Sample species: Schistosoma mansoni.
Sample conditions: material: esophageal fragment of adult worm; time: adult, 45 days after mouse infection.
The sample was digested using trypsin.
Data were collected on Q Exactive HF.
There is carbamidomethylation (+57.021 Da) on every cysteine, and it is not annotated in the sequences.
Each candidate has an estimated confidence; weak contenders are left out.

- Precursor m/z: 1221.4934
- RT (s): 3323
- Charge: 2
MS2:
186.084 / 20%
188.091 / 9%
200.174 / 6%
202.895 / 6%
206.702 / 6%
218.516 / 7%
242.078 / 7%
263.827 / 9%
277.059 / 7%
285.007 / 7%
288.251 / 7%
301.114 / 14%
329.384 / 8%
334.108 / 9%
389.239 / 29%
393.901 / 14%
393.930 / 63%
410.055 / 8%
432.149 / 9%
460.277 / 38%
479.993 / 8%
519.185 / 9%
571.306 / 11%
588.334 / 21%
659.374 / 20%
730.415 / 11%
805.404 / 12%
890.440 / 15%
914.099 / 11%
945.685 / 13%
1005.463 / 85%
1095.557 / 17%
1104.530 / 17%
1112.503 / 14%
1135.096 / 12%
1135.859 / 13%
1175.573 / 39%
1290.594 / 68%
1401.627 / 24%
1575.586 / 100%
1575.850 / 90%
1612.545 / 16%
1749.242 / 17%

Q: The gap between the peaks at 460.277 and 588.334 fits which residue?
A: The gap equals 128.057 and corresponds to glutamine (Q), which has a residue mass of 128.059.

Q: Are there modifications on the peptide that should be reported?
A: Affirmative: oxidation on M8.

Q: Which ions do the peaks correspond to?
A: 389.239: y_3; 460.277: y_4; 588.334: y_5; 659.374: y_6; 730.415: y_7; 890.440: y_8; 1005.463: y_9; 1104.530: y_10; 1175.573: y_11; 1290.594: y_12; 186.084: b_2; 301.114: b_3; 432.149: b_4; 519.185: b_5; 571.306: y_5-NH3; 1401.627: y_13-NH3; 334.108: internal DMS

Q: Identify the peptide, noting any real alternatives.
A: NADMSDDM[Oxidation]QQDAVDCAAQALEK
Match probability: 0.95

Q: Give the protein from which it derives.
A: Dynein light chain (c8319_g1_i1, A0A146MG81), residues 11 to 32; it is shared, with other genes numbering 3.

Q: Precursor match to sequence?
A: The calculated m/z comes out at 1221.4963, for an error of -2.4 ppm.

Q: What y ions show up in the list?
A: y3, y4, y5, y6, y7, y8, y9, y10, y11 and y12.

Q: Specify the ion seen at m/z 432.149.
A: At m/z 432.149: b_4, corresponding to the first 4 residues (NADM), charge 1+.